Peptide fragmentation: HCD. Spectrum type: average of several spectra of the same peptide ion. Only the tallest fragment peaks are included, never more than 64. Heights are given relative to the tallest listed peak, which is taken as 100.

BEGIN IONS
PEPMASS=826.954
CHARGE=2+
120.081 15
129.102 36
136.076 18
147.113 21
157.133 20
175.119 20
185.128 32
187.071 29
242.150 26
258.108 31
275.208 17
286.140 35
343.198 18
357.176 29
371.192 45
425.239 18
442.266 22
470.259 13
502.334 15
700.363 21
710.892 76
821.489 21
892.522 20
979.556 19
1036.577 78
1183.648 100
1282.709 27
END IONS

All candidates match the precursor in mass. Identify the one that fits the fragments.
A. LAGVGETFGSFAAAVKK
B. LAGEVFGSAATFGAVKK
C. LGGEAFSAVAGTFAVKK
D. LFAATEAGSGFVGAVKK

Choice B (LAGEVFGSAATFGAVKK). Per candidate, the matched b and y ions number 5 for A, 13 for B, 4 for C and 4 for D.

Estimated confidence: secure, 99%
Peak annotations:
120.081 → imm F
129.102 → y1-H2O
147.113 → y1
157.133 → a2
185.128 → b2
187.071 → internal GE
242.150 → b3
258.108 → internal AGE
275.208 → y2
286.140 → internal GEV
343.198 → a4
357.176 → internal AGEV
371.192 → b4
442.266 → a5
470.259 → b5
502.334 → y5
821.489 → y8
892.522 → y9
979.556 → y10
1036.577 → y11
1183.648 → y12
1282.709 → y13